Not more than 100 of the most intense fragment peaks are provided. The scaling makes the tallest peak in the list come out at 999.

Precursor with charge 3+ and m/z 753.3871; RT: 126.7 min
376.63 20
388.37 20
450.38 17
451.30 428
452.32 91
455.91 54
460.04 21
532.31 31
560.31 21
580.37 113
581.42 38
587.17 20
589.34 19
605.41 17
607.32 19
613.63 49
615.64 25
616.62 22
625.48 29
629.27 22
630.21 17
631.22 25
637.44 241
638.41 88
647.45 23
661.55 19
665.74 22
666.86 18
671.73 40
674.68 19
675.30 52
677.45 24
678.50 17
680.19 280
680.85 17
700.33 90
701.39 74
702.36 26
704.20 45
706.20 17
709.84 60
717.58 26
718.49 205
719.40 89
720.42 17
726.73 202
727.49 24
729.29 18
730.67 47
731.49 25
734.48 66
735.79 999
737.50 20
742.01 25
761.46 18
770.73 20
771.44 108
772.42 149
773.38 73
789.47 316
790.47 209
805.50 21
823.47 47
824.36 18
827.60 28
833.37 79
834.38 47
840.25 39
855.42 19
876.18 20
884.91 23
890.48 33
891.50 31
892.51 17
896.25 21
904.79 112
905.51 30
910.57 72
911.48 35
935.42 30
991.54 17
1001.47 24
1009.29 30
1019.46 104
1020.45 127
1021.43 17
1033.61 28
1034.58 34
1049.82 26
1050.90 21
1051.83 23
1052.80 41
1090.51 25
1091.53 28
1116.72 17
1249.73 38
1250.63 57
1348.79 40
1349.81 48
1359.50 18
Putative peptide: EIFTNLAPFSEVSADGEK[+304.2071] (prob. 99%)
Mods: a TMTpro tag on K18; Formula: C95[13C]7H157N21[15N]2O34; Precursor mass error: -2.0 ppm
Fragment assignments: 735.79 -> y_11(2+), 451.30 -> y_1, 789.47 -> b_7, 637.44 -> y_3, 790.47 -> b_7 isotope, 718.49 -> b_6 or b_13(2+), 726.73 -> y_11-H2O(2+) or y_11-NH3(2+), 772.42 -> b_7-NH3, 580.37 -> y_2, 904.79 -> b_17(2+), 452.32 -> y_1 isotope, 700.33 -> b_6-H2O, 638.41 -> y_3 isotope, 773.38 -> b_7-NH3 isotope, 910.57 -> y_6, 734.48 -> y_4-H2O, 823.47 -> y_5, 1348.79 -> b_12, 581.42 -> y_2 isotope, 1249.73 -> b_11, 911.48 -> y_6 isotope, 1033.61 -> b_9, 827.60 -> y_13(2+), 805.50 -> y_5-H2O, 824.36 -> y_5 isotope

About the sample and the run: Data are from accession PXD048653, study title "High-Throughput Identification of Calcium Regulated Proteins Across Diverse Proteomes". The sample was sourced from Homo sapiens. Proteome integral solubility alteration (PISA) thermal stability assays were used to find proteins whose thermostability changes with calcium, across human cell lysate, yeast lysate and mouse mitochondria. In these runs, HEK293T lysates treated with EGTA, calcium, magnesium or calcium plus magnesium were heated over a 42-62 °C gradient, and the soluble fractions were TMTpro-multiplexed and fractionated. Conditions of this sample: strain: HEK293T; material: cell lysate, soluble fraction after heating; treatment: thermal gradient 42-62 °C (PISA); fraction: 2. enzyme=trypsin. For these measurements the instrument was Orbitrap Eclipse and fragmentation was done by CID. Fragments were measured at unit resolution, so match them within 0.5 m/z.